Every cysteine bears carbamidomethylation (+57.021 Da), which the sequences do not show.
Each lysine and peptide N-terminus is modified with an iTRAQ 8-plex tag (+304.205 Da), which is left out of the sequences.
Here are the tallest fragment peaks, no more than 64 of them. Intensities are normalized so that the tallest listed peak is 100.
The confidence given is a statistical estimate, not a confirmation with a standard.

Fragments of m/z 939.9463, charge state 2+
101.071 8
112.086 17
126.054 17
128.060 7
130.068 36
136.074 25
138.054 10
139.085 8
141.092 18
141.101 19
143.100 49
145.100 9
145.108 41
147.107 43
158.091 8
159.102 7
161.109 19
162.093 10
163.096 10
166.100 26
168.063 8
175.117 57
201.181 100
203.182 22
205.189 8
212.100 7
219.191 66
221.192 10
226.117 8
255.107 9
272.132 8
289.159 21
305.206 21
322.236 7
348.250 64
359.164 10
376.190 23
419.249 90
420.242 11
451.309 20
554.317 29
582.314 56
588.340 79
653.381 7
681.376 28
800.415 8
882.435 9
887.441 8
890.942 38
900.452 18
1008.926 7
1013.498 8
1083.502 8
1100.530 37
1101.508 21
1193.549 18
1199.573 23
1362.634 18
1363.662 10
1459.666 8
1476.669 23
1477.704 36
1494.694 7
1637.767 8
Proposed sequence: NYVSGS[+79.9663]SPDLVSNR - 50%; else NYVSGSS[+79.9663]PDLVSNR - 30%; else NYVS[+79.9663]GSSPDLVSNR - 20%
Organism: Drosophila melanogaster
Neutral mass: 1877.878 Da
Peak labels (first sequence): immonium R-NH3 112.086; immonium Y 136.074; y1-NH3+ 158.091; y1+ 175.117; y2-NH3+ 272.132; y2+ 289.159; y3-NH3+ 359.164; y3+ 376.190; b1+ 419.249; a2+ 554.317; b2+ 582.314; y5+ 588.340; a3+ 653.381; b3+ 681.376; y7+ 800.415; y8+ 887.441; y10-H3PO4+ 1013.498; y11-H3PO4+ 1100.530

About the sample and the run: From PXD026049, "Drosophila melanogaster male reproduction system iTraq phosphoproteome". Biological source: Drosophila melanogaster. Sample conditions: material: male reproductive system (testis, accessory gland, ejaculatory duct, ejaculatory bulb); extract: TiO2 phosphopeptide enrichment; mixed conditions: Wolbachia wMel-infected and uninfected males, 3 replicates each. Proteolytic enzyme: trypsin. The instrument in this experiment was Q Exactive HF; ions were fragmented by HCD.